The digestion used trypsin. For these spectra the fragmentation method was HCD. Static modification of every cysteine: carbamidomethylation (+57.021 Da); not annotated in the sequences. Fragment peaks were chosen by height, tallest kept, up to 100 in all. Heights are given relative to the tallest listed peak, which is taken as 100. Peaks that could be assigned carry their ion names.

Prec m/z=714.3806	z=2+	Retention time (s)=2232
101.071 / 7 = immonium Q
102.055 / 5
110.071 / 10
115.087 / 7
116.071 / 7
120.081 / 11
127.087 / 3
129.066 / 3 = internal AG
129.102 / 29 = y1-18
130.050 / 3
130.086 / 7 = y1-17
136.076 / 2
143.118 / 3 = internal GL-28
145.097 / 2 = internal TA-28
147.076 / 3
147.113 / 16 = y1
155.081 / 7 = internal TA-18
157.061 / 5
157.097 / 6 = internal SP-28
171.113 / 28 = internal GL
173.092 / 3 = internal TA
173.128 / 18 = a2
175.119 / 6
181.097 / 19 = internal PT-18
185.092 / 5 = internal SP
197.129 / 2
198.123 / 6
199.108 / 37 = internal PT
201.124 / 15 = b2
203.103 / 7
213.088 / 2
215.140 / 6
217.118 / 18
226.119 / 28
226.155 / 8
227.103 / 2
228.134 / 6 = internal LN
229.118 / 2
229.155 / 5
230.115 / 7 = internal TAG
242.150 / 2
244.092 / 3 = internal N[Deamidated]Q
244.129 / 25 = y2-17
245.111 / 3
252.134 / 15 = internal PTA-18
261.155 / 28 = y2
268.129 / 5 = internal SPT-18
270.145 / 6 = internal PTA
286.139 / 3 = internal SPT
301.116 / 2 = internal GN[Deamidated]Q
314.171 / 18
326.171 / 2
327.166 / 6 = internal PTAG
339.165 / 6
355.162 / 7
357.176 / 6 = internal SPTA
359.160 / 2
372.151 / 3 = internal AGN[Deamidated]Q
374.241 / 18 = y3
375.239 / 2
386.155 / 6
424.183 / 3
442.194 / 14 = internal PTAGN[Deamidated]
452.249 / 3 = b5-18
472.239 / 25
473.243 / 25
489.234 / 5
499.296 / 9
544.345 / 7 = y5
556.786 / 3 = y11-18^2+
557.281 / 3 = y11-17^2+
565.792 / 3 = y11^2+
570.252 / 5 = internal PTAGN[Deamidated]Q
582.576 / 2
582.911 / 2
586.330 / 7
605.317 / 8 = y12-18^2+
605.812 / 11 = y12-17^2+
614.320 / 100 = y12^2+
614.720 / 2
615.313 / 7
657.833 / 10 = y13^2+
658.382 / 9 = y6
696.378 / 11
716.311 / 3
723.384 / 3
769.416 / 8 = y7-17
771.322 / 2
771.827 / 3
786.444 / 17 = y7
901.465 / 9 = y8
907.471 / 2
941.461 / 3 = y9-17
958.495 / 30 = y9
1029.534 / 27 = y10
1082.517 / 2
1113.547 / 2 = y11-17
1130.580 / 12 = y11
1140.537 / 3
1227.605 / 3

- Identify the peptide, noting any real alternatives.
  1) ISPTAGN[Deamidated]QNGLLNK | 95%